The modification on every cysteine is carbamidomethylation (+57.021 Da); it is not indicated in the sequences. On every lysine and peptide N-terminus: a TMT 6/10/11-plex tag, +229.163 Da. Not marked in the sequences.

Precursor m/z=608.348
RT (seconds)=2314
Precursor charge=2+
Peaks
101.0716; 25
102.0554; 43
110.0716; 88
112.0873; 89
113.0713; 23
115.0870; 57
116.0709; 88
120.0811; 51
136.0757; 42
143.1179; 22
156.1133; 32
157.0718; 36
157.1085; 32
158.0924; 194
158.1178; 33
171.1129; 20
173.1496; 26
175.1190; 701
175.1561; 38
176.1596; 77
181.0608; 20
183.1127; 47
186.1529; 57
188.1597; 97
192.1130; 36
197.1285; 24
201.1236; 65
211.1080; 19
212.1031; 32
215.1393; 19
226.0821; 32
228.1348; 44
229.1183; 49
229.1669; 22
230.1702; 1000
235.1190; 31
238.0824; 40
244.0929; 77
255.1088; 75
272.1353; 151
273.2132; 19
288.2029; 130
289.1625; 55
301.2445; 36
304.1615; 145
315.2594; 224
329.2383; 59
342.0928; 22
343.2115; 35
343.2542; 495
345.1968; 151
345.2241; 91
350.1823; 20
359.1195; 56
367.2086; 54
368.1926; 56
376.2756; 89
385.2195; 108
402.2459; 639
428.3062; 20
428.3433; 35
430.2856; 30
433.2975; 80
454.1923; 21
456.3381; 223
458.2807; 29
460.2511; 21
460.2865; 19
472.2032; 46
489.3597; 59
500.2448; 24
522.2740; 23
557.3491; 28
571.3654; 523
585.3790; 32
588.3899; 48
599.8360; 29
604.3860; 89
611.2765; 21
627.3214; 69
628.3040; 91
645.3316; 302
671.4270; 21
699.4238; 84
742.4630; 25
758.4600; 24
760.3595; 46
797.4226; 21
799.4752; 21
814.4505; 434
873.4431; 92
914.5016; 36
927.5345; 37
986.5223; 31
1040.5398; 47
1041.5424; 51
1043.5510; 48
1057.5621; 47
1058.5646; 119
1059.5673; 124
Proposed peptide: LLDQDLNR
Match confidence: very high, 99%
Modified residues: only the fixed ones | Theoretical neutral mass: 1214.6822 Da | Share of listed intensity explained: 65% | Bonds covered: 7 of 7 | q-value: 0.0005 | Taxon: Mus musculus | Order taken from the database: none
Assigned peaks: y1 (175.1190) | y2 (289.1625) | y3 (402.2459) | y5 (645.3316) | y6 (760.3595) | y7 (873.4431) | b1 (343.2542) | b2 (456.3381) | b3 (571.3654) | b4 (699.4238) | b5 (814.4505) | b6 (927.5345) | y1-H2O (157.1085) | y1-NH3 (158.0924) | y2-NH3 (272.1353) | y3-NH3 (385.2195) | y4-NH3 (500.2448) | y5-H2O (627.3214) | y5-NH3 (628.3040) | b5-NH3 (797.4226) | a1 (315.2594) | a2 (428.3433) | a4 (671.4270) | parent-NH3++ (599.8360) | int LD-CO (201.1236) | int LN (228.1348) | int LD (229.1183) | int DQ (244.0929) | int DQD (359.1195) | int LDQD (472.2032) | immonium Q (101.0716) | immonium R-NH3 (112.0873) | tag ion (230.1702)

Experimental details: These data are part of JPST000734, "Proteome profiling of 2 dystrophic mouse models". The sample analysed here came from Mus musculus. Conditions of this sample: strain: C57BL/6 background; material: tibialis anterior muscle; health: mixed: healthy and Duchenne muscular dystrophy models; time: 80 weeks of age; multiplexed genotypes: wild type, mdx, mdx52 (3 mice each); fraction: IEF fraction 24. The peptides come from proteins digested with trypsin. Mass spectrometer: Q Exactive. Fragmentation method: HCD.